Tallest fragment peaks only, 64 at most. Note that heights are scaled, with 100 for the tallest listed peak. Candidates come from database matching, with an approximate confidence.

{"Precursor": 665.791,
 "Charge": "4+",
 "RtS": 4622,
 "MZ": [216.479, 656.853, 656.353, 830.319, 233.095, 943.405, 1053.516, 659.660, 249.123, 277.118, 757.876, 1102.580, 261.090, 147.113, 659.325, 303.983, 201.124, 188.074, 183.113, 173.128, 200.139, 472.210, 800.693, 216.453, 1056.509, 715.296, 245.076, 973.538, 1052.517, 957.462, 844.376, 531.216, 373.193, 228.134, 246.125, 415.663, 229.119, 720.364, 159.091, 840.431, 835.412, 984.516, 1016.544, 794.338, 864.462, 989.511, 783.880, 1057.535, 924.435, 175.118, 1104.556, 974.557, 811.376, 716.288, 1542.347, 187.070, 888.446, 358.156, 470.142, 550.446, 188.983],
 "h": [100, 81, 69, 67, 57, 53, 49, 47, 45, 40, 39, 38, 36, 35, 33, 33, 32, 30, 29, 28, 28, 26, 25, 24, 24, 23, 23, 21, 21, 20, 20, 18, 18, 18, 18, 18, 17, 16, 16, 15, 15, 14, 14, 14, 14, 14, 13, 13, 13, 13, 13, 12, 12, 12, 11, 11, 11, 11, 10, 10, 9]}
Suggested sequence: MEDEEQLAHQYETIIDEC(cam)GHGR
How sure: 90%
PTMs: carbamidomethylation on C18; Chemical formula: C109H166N32O42S2; Matched intensity: 22%; Bond coverage: 6 of 21; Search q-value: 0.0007; Protein: Synaptic vesicle glycoprotein 2B (SV2B, A0A3Q1MJD3); Residues: 85-106; Precursor neutral mass: 2659.135 Da; Order not shown by the fragments: M1-E2, D3-T13, E17-G21
Annotation:
175.118 → y1
233.095 → a2
261.090 → b2
358.156 → y6 2+
415.663 → y7 2+
472.210 → y8 2+
715.296 → y6
800.693 → y20 3+
830.319 → y7
943.405 → y8
1056.509 → y9

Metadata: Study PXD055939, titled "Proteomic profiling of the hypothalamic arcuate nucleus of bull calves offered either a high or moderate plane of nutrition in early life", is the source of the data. Taxon: Bos taurus. Recorded for this sample: material: hypothalamic arcuate nucleus. Digestion enzyme: trypsin. Spectra were recorded on Q Exactive HF using HCD fragmentation.